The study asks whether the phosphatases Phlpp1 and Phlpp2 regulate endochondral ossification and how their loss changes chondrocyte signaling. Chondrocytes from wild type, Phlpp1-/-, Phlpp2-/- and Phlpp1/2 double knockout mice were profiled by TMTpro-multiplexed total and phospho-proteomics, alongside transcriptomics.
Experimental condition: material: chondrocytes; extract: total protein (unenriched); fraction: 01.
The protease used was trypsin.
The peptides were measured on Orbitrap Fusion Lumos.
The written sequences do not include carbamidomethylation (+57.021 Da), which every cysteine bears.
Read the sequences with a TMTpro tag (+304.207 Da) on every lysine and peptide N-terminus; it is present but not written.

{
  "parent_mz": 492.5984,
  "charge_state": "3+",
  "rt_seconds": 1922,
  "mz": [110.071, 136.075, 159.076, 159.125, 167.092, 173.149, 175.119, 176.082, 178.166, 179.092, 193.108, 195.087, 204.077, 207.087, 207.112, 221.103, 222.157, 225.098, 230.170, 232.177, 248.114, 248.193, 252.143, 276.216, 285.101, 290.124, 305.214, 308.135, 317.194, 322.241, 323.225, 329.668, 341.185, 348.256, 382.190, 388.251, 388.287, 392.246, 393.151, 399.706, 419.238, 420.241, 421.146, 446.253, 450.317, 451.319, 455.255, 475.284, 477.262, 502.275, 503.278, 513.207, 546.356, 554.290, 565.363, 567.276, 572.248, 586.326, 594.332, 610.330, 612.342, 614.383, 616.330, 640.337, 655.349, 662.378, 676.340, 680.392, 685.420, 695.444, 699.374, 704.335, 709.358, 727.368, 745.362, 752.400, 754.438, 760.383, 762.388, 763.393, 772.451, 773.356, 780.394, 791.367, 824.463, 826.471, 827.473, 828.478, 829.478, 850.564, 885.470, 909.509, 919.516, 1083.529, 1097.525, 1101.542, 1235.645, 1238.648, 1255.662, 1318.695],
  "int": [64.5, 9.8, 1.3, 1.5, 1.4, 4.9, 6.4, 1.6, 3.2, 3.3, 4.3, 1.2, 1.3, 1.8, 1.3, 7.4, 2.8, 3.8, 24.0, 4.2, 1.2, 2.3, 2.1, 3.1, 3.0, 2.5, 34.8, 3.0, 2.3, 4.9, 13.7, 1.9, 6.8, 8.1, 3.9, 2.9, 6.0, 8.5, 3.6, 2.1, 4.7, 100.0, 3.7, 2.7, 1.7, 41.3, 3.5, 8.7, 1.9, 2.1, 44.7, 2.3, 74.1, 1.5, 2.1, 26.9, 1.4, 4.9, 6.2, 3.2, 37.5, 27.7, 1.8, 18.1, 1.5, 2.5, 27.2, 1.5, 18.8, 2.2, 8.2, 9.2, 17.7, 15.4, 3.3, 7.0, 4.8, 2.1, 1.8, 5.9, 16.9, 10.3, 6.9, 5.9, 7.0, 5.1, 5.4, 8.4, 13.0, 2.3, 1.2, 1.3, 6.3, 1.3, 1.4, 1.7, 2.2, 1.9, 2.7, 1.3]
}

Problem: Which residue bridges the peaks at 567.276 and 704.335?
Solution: gap=137.059; residue=histidine (H); residue mass=137.059

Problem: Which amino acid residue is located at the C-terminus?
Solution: Lysine, written K.

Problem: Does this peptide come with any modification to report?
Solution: Yes. On the peptide: oxidation on M2.

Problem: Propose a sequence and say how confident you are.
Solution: DM(ox)HSAYK [almost certain, 99%]

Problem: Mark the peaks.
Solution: 420.241 b1, 110.071 imm H, 503.278 b2-CH4SO, 451.319 y1, 305.214 cleaved tag, 614.383 y2, 676.340 a3, 567.276 b2, 685.420 y3, 640.337 b3-CH4SO, 772.451 y4, 727.368 b4-CH4SO, 773.356 b4-H2O, 136.075 imm Y, 704.335 b3, 392.246 a1, 791.367 b4, 754.438 y4-H2O, 225.098 internal HS, 455.255 y5(2+), 285.101 internal M(ox)H, 446.253 y5-H2O(2+), 207.087 internal HS-H2O, 909.509 y5, 159.076 internal SA

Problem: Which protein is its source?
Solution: U1 small nuclear ribonucleoprotein 70 kDa (Snrnp70, Q62376), residues 156 to 162.